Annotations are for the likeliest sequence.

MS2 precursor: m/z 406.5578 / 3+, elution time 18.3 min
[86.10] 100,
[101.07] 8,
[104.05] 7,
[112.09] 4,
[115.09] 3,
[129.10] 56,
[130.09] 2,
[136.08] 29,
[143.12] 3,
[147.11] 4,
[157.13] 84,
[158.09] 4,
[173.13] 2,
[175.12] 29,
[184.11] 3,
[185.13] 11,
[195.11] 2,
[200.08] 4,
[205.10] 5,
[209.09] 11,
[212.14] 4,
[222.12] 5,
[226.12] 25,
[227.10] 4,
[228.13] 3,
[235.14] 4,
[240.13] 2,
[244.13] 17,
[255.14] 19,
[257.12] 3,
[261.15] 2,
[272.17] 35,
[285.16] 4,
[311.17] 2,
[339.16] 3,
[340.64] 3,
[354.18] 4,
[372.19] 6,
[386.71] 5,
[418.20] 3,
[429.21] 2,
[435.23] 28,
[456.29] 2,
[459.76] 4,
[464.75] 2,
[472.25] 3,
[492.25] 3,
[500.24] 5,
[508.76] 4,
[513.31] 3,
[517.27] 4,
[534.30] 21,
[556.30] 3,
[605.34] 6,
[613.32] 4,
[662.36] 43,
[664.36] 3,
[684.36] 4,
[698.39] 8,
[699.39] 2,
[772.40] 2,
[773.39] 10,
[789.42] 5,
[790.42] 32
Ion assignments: y1 175.12 | y2 272.17 | y3 435.23 | y4 534.30 | y5 605.34 | y6 662.36 | y7 790.42 | y8++ 459.76 | y9++ 517.27 | b2 185.13 | b5 556.30 | b6 613.32 | b7 684.36 | y1-NH3 158.09 | y2-NH3 255.14 | y3-NH3 418.20 | y7-NH3 773.39 | y9-NH3++ 508.76 | a2 157.13 | int. GAV 228.13 | int. DK 244.13 | int. QGA 257.12 | int. DKQ 372.19 | int. DKQG 429.21 | immonium L/I 86.10 | immonium Q 101.07 | immonium R-NH3 112.09 | immonium Y 136.08
Possible peptides:
#1 AIDKQGAVYPR: 0.99
Modifications: none
Elemental formula: C54H88N16O16
Precursor error: -4.0 ppm
Backbone bonds with an ion: 9 of 10
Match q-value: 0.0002
Observed mass: 1216.652 Da
Stretches of unproven order: A1-I2

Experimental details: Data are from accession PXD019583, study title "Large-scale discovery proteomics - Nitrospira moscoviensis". The biological material was derived from Nitrospira moscoviensis. Sample details: run type: fraction series; strain: M-1; genome: NZ_CP011801.1; material: cells; medium: NOB mineral salts medium with nitrite; setting: membrane bioreactor, steady state; extract: soluble protein fraction, high pH reversed-phase fractionated; fraction: high pH fraction 3. The sample was digested using trypsin. Instrument: Q Exactive.